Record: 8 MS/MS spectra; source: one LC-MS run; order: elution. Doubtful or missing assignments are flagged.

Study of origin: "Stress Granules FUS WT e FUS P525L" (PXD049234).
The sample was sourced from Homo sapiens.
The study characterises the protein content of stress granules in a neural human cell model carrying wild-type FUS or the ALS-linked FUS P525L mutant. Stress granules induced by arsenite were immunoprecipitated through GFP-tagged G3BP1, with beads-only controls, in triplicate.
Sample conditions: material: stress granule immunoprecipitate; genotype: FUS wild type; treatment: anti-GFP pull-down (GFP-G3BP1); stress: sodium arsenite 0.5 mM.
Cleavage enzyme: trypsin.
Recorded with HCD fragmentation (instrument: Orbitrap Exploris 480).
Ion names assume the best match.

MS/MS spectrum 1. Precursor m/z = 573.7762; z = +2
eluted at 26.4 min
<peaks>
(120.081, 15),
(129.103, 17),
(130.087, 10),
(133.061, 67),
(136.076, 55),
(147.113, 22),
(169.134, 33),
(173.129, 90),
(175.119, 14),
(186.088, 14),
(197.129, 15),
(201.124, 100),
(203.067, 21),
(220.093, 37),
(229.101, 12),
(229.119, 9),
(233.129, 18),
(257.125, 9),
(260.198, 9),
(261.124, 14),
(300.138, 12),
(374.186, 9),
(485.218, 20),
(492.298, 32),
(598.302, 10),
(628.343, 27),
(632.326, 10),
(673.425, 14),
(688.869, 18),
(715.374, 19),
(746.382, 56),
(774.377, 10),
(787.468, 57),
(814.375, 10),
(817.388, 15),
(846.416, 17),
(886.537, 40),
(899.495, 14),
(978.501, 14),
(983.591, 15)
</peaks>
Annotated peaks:
133.061,y1+ +N
220.093,y2+ +S
817.388,y8+
201.124,b2+ +SL
814.375,b8+
203.067,y2-NH3+
173.129,a2+
257.125,internal AGQ
300.138,internal PMA
485.218,internal PMAGQ
598.302,internal PMAGQL
Sequence: SLEPMAGQLSN
Match probability: 99%
Protein: Enhancer of mRNA-decapping protein 4 (EDC4, Q6P2E9); Residues the ladder does not order: S1-L2, P4-Q8

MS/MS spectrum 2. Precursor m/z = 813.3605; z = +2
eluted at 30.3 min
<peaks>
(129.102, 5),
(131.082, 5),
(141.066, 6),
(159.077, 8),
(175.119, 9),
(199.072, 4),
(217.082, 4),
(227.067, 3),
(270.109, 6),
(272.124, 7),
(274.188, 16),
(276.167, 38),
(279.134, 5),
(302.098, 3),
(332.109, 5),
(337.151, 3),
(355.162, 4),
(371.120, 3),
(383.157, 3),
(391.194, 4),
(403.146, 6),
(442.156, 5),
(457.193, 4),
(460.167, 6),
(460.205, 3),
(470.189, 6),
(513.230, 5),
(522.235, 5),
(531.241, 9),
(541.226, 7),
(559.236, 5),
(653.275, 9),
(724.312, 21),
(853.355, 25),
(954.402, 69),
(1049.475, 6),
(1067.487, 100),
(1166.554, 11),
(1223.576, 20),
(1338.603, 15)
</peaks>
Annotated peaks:
175.119,y1+ +R
276.167,y2+ +T
391.194,y3+ +D
522.235,y4+ +M
653.275,y5+ +M
724.312,y6+ +A
853.355,y7+ +E
954.402,y8+ +T
1067.487,y9+ +L
1166.554,y10+ +V
1223.576,y11+ +G
1338.603,y12+ +D
159.077,b2+ +AS
403.146,b4+ +ED
460.167,b5+ +G
559.236,b6+ +V
1049.475,y9-H2O+
141.066,b2-H2O+
270.109,b3-H2O+
442.156,b5-H2O+
541.226,b6-H2O+
131.082,a2+
531.241,a6+
199.072,internal SE-H2O
217.082,internal SE
272.124,internal DGV
302.098,internal EDG
332.109,internal SED
Sequence: ASEDGVLTEAMMDTR
Match probability: 99%
Protein: ATPase family AAA domain-containing protein 3A (ATAD3A, Q9NVI7); Residues the ladder does not order: A1-S2

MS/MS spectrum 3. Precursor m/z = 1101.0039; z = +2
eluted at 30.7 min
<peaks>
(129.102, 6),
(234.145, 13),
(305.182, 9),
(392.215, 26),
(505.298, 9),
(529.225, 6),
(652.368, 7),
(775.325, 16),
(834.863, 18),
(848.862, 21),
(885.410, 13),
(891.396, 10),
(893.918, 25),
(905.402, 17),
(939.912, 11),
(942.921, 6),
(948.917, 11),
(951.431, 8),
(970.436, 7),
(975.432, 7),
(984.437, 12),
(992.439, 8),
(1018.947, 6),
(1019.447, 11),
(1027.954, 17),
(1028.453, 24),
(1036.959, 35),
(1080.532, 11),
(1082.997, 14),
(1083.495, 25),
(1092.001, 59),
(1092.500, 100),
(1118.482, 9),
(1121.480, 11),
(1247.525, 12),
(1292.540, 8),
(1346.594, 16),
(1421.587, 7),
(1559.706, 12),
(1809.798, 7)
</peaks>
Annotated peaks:
234.145,y2+ +SK
305.182,y3+ +A
392.215,y4+ +S
505.298,y5+ +I
652.368,y6+ +F
1080.532,y10+
1247.525,y11+ +E[+37.9469]
1346.594,y12+ +V
1559.706,y14+ +NV
893.918,y16++ +NI
951.431,y17++ +D
529.225,b5+
1121.480,b10+
1292.540,b12+ +GN
1421.587,b13+ +E
1809.798,b16+ +QFI
129.102,y1-H2O+
885.410,y16-NH3++
942.921,y17-NH3++
1092.001,prec-H2O++
1092.500,prec-NH3++
Sequence: LGEDNINVVEGNEQFISASK and a calcium ion in place of two protons (+37.947 Da), position not fixed by the fragments
Match probability: 90%
Protein: Serine protease 1 (PRSS1, P00760)

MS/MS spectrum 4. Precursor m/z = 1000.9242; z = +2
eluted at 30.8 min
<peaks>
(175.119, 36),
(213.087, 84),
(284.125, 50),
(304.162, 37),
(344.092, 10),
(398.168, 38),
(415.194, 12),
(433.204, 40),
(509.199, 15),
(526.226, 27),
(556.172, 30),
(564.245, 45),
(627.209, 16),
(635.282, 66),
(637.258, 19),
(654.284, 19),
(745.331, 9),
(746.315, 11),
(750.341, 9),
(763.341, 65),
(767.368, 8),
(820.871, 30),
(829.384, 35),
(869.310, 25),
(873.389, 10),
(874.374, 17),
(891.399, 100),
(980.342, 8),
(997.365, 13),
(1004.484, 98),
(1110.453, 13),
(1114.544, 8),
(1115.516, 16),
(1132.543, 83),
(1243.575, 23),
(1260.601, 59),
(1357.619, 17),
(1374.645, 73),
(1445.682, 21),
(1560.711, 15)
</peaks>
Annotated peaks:
175.119,y1+ +R
304.162,y2+ +E
433.204,y3+ +E
564.245,y4+ +M
635.282,y5+ +A
763.341,y6+ +Q
891.399,y7+ +Q
1004.484,y8+ +L
1132.543,y9+ +Q
1260.601,y10+ +Q
1374.645,y11+ +N
1445.682,y12+ +A
1560.711,y13+ +D
829.384,y14++ +P
344.092,b3+ +C[+39.9949]EA
556.172,b5+ +PD
627.209,b6+ +A
869.310,b8+ +NQ
997.365,b9+ +Q
1110.453,b10+ +L
415.194,y3-H2O+
745.331,y6-H2O+
746.315,y6-NH3+
873.389,y7-H2O+
874.374,y7-NH3+
1115.516,y9-NH3+
1243.575,y10-NH3+
1357.619,y11-NH3+
820.871,y14-NH3++
980.342,b9-NH3+
213.087,internal PD
284.125,internal APD
398.168,internal PDAN
526.226,internal PDANQ
654.284,internal PDANQQ
Sequence: C[+39.9949]EAPDANQQLQQAMEER
Match probability: 70%

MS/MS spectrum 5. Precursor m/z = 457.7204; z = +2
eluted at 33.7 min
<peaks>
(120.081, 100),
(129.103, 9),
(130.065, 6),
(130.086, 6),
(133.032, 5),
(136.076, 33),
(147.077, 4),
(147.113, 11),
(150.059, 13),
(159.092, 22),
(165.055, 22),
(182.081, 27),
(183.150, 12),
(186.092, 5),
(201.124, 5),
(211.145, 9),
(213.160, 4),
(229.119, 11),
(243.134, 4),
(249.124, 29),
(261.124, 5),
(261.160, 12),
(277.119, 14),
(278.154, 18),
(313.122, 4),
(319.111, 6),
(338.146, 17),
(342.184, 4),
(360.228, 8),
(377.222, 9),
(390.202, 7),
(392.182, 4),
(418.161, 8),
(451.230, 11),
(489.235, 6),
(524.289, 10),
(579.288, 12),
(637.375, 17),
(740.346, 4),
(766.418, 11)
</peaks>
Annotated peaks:
182.081,y1+ +Y
313.122,y2+ +M
229.119,b2+ +VE
392.182,b3+ +Y
489.235,b4+ +P
201.124,a2+
136.076,imm(Y)
Sequence: VEYPIMY
Match probability: 80%

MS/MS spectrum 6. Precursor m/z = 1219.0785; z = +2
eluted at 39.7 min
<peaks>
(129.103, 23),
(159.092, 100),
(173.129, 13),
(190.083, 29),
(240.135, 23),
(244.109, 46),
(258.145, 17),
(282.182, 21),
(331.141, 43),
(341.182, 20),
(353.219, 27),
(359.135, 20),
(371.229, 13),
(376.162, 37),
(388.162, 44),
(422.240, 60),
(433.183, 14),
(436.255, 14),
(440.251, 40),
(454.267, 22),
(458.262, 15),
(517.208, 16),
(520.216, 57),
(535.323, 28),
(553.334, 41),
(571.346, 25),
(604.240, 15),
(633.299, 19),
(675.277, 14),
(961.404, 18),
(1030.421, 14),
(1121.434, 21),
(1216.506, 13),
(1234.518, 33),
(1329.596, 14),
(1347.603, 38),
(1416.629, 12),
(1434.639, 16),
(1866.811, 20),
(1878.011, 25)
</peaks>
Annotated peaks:
190.083,y2+ +GN
376.162,y3+ +W
433.183,y4+ +G
520.216,y5+ +S
633.299,y6+ +I
1866.811,y18+
258.145,b3+ +VAS
371.229,b4+ +I
458.262,b5+ +S
571.346,b6+ +L
359.135,y3-NH3+
240.135,b3-H2O+
353.219,b4-H2O+
440.251,b5-H2O+
553.334,b6-H2O+
244.109,internal GW
331.141,internal SGW
388.162,internal SGWG
517.208,internal PTSC[+57.0215]A
604.240,internal PTSC[+57.0215]AS
159.092,imm(W)
Sequence: VASISLPTSC[+57.0215]ASAGTQC[+57.0215]LISGWGN
Match probability: 90%
Protein: Serine protease 1 (PRSS1, P00760); Residues the ladder does not order: V1-S3, P7-L18, G23-N24

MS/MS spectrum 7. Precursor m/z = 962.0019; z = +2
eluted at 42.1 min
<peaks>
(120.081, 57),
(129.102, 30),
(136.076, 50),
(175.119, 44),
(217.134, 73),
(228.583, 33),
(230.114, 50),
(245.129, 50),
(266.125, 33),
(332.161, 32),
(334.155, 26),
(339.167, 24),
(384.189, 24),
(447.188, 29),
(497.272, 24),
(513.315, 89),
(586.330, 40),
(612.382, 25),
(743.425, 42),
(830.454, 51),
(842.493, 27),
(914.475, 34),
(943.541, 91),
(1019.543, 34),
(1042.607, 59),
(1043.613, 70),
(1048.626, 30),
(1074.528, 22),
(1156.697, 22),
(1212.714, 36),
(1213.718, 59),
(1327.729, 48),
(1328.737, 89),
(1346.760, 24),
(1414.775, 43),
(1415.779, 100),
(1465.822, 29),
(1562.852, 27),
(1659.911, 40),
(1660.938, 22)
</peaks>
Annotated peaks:
175.119,y1+ +R
513.315,y4+ +PQL
612.382,y5+ +V
743.425,y6+ +M
842.493,y7+ +V
943.541,y8+ +T
1042.607,y9+ +V
1212.714,y11+ +GL
1414.775,y13+ +SN[+0.9840]
332.161,internal PFS
447.188,internal PFSN[+0.9840]
120.081,imm(F)
136.076,imm(Y)
1043.613,y9+ 13C
Sequence: YTPFSN[+0.9840]GLVTVMVPQLR
Match probability: 98%
Protein: GATOR2 complex protein WDR59 (WDR59, Q6PJI9); Residues the ladder does not order: Y1-F4, S5-N6, G7-L8, P14-L16

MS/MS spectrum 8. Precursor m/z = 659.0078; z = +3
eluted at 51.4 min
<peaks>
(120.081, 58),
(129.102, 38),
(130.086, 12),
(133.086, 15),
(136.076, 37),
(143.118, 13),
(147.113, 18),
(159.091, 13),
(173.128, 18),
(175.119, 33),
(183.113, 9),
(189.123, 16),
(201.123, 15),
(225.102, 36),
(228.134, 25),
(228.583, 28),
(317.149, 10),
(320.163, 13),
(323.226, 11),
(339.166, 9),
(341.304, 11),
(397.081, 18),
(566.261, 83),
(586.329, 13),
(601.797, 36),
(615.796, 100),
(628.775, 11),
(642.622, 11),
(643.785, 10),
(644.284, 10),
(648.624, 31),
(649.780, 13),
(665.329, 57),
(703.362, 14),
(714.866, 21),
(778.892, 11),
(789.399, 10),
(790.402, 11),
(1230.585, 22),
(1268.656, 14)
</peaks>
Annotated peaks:
189.123,y2+ +GL
320.163,y3+ +M
566.261,b11++
1230.585,b12+ +V
615.796,b12++
665.329,b13++ +V
714.866,b14++ +V
778.892,b15++ +Q
Sequence: HVDAHATLNDGVVVQVMGL
Match probability: 90%
Protein: Ras GTPase-activating protein-binding protein 1 (G3BP1, Q13283); Residues the ladder does not order: H1-G11, G18-L19